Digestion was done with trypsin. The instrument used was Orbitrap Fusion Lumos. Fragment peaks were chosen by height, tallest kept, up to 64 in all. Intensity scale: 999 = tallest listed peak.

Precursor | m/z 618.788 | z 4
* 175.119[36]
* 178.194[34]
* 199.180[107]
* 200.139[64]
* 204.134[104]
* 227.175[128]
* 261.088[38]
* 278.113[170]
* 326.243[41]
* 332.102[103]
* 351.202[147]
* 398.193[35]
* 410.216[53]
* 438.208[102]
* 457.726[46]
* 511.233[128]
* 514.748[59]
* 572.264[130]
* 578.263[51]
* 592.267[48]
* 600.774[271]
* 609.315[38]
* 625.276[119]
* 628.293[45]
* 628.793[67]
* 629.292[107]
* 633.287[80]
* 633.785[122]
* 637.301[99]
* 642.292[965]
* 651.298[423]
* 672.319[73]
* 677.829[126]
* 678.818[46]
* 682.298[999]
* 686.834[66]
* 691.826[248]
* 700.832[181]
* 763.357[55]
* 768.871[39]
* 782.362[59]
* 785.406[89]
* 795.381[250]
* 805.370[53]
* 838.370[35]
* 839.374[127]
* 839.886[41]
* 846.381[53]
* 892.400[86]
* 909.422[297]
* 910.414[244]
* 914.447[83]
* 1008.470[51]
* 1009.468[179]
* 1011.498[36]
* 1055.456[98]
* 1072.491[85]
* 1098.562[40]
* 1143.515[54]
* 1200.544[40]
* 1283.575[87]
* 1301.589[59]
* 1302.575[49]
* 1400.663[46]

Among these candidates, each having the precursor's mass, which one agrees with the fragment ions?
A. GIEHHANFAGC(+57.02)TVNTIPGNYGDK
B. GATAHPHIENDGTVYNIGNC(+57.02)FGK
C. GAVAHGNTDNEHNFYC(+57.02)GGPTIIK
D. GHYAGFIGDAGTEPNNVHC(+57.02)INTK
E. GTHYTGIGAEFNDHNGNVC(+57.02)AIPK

Best fit: B
Matched b and y fragment ions: 2 for A, 25 for B, 0 for C, 1 for D and 1 for E.

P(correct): 0.99
Fragment annotation: 204.134 = y2, 351.202 = y3, 511.233 = y4, 625.276 = y5, 682.298 = y6, 795.381 = y7, 398.193 = y7++, 909.422 = y8, 1072.491 = y9, 438.208 = b5, 672.319 = b7, 785.406 = b8, 914.447 = b9, 457.726 = b9++, 514.748 = b10++, 1143.515 = b11, 572.264 = b11++, 1200.544 = b12, 600.774 = b12++, 1301.589 = b13, 651.298 = b13++, 1400.663 = b14, 700.832 = b14++, 782.362 = b15++, 839.374 = b16++, 892.400 = y8-NH3, 1055.456 = y9-NH3, 628.293 = y11-NH3++, 1009.468 = y18-NH3++, 592.267 = b12-NH3++, 1283.575 = b13-H2O, 642.292 = b13-H2O++, 691.826 = b14-H2O++, 410.216 = a5, 278.113 = int(YN), 332.102 = int(GNC(+57.02)), 628.793 = y11-NH3++ 13C